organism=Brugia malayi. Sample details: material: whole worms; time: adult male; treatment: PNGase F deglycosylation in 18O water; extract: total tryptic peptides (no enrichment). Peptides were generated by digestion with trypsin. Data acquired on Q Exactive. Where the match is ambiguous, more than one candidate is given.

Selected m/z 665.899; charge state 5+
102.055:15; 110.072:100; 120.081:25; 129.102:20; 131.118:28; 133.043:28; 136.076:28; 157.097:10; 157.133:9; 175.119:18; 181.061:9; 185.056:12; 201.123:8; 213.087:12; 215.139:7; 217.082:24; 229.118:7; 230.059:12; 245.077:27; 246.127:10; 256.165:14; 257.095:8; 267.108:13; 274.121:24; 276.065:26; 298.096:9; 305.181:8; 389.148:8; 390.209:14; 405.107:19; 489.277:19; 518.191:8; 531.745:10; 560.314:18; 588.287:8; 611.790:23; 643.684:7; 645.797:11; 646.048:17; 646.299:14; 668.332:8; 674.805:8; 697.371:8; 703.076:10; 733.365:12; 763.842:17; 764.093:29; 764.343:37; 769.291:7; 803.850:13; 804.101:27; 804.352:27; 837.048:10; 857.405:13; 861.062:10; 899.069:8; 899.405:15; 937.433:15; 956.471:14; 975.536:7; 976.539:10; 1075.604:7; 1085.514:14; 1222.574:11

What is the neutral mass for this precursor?
Applying (m/z − 1.00728) × 5 yields 3324.459 Da.

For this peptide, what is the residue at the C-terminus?
R (arginine).

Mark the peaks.
175.119 [y1 +R]; 390.209 [y3 +SQ]; 489.277 [y4 +V]; 560.314 [y5 +A]; 697.371 [y6 +H]; 857.405 [y7 +C(+57.02)]; 956.471 [y8 +V]; 1085.514 [y9 +E]; 1222.574 [y10 +H]; 611.790 [y10(2+)]; 668.332 [y11(2+) +I]; 837.048 [y21(3+)]; 899.069 [y23(3+) +DA]; 274.121 [b2 +IC(+57.02)]; 389.148 [b3 +D]; 518.191 [b4 +E]; 246.127 [a2]; 405.107 [int(C(+57.02)DE)]; 102.055 [imm E]; 110.072 [imm H]; 133.043 [imm C(cam)]; 136.076 [imm Y]; 899.405 [y23(3+) iso1]

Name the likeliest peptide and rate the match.
1. IC(+57.02)DELDAPSHC(+57.02)TADYEIIHEVC(+57.02)HAVSQR (prob. 99%)

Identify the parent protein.
hexokinase (Bm7152, A0A1I9G0N7), residues 393 to 420 (not unique: other genes encoding it, 1).

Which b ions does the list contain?
b2, b3 and b4.

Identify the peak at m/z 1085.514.
The identity of the m/z 1085.514 peak is y9: the last 9 residues (EVCHAVSQR), charge 1+.

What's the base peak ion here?
The peak at m/z 110.072 is assigned to imm H, which represents the immonium ion of histidine.